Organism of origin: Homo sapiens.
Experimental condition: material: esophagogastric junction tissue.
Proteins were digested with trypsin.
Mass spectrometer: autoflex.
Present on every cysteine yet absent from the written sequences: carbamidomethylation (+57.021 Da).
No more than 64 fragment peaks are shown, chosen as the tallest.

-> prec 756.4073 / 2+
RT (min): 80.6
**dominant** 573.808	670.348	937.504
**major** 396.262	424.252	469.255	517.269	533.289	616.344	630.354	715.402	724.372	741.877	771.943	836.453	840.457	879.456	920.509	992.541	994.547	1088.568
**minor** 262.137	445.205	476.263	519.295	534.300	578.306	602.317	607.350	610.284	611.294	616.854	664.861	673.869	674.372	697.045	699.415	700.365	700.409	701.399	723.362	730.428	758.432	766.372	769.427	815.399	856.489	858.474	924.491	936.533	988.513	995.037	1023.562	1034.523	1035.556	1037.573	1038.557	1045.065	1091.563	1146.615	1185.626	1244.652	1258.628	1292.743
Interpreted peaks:
mz,ion
616.344,y5
858.474,y7 +EL
1088.568,y9 +TE
1244.652,y11 +GV
424.252,b5
517.269,b10²⁺
1146.615,b11 +I
573.808,b11²⁺
630.354,b12²⁺ +I
673.869,b13²⁺ +S
840.457,y7-H2O
664.861,b13-H2O²⁺
396.262,a5
674.372,b13²⁺ iso1
Candidate: GPLGVTEELHIISF
Confidence: secure
Molecular formula: C70H110N16O21; Calculated mass: 1510.8031 Da; Precursor mass error: -2.0 ppm; Intensity explained: 29%; Taxon: Homo sapiens; Measured neutral mass: 1510.800 Da; Cleavage: one end was not made by the enzyme